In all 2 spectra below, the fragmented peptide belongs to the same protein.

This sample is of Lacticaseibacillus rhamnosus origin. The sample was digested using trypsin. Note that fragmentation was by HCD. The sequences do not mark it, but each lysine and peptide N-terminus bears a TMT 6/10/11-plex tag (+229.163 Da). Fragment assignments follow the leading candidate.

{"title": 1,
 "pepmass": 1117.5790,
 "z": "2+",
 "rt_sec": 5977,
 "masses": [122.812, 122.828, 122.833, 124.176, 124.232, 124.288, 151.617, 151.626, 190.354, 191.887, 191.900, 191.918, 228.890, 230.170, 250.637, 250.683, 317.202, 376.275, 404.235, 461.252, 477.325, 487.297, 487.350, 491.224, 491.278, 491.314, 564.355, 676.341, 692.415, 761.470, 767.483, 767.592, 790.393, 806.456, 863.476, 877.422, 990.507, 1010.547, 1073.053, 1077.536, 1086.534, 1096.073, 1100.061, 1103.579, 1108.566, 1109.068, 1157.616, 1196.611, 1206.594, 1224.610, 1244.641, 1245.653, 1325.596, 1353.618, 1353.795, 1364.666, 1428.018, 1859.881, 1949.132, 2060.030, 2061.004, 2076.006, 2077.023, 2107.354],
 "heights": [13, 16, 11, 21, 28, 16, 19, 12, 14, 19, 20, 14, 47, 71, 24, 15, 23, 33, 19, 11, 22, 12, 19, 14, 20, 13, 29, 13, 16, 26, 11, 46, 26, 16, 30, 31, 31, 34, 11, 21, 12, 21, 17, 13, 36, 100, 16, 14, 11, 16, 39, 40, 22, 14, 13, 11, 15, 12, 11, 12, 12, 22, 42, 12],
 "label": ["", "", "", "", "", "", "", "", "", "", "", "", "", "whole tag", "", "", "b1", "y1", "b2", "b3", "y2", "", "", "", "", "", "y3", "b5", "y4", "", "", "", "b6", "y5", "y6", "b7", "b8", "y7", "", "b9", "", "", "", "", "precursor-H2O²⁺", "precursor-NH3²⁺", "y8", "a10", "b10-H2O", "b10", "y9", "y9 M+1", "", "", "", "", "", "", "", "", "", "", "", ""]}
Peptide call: SSGTNNSLSFFGNQSTK
Confidence: near certain, 99%
Other candidates: n/a

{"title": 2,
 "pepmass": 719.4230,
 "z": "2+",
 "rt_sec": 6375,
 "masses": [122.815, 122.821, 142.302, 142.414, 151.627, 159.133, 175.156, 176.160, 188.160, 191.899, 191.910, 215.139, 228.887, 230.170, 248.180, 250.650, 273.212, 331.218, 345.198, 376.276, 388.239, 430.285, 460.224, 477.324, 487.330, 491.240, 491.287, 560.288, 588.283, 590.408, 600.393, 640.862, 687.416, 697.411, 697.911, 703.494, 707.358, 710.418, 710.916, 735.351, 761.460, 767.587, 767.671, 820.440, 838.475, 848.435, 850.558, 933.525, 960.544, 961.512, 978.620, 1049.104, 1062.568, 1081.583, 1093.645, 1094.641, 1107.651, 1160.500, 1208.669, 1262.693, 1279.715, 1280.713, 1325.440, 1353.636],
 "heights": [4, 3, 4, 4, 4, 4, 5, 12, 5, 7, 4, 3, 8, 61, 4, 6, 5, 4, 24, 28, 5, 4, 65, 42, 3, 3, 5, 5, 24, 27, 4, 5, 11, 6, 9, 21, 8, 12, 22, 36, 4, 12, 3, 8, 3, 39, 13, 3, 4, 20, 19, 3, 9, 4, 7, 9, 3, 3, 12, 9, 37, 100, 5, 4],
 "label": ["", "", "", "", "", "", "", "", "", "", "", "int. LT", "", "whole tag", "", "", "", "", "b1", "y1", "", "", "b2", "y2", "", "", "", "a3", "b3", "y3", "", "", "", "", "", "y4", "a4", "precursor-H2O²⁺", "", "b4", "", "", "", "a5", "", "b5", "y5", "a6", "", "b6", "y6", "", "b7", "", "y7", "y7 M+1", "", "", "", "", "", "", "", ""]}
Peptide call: DDQFLLTK
Confidence: near certain, 99%
Other candidates: n/a

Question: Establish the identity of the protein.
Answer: ATP-dependent zinc metalloprotease FtsH (ftsH, A0A179XEP5).

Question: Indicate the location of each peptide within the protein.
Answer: SSGTNNSLSFFGNQSTK (79-95), DDQFLLTK (489-496).

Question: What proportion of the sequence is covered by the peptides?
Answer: 3% coverage, from 25 of 716 residues.